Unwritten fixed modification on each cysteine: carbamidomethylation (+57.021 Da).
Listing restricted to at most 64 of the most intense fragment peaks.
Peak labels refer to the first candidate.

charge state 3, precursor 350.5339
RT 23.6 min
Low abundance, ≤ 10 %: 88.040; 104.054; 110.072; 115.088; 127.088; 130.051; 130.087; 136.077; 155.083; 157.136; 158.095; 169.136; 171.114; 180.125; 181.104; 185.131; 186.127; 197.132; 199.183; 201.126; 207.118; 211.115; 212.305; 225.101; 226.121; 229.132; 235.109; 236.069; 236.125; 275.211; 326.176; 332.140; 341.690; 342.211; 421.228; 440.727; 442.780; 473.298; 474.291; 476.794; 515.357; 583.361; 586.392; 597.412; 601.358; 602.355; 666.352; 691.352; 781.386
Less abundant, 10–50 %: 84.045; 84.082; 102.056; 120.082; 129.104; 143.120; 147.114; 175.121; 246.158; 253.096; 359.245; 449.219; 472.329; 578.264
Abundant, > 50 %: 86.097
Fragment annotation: 175.121 y1 +R, 246.158 y2 +A, 359.245 y3 +L, 180.125 y3^2+, 472.329 y4 +L, 253.096 b2 +DH, 449.219 b4 +PV, 578.264 b5 +E, 691.352 b6 +L, 158.095 y1-NH3, 229.132 y2-NH3, 583.361 y5-H2O, 332.140 b3-H2O, 88.040 a1, 225.101 a2, 157.136 int LA-CO, 169.136 int PV-CO, 185.131 int LA, 197.132 int PV, 326.176 int PVE, 84.045 imm E-H2O, 86.097 imm L/I, 102.056 imm E, 110.072 imm H
Putative IDs:
1) DHPVELLAR (confidence 99%)
Modifications: none
Molecular formula: C46H76N14O14
Mass error: +12.7 ppm
Matched intensity: 62%
Bonds covered: 6 of 8
From protein: SPARC (SPARC, P09486)
Organism: Homo sapiens
Precursor neutral mass: 1048.580 Da
Specificity: one end was not made by the enzyme
Residues the ladder does not order: D1-H2, P3-V4

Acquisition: Species sampled: Homo sapiens. Experimental condition: strain: HK-2; material: cells; treatment: sodium oxalate. Proteins were proteolysed with trypsin. Fragment spectra were generated by HCD and measured on Q Exactive.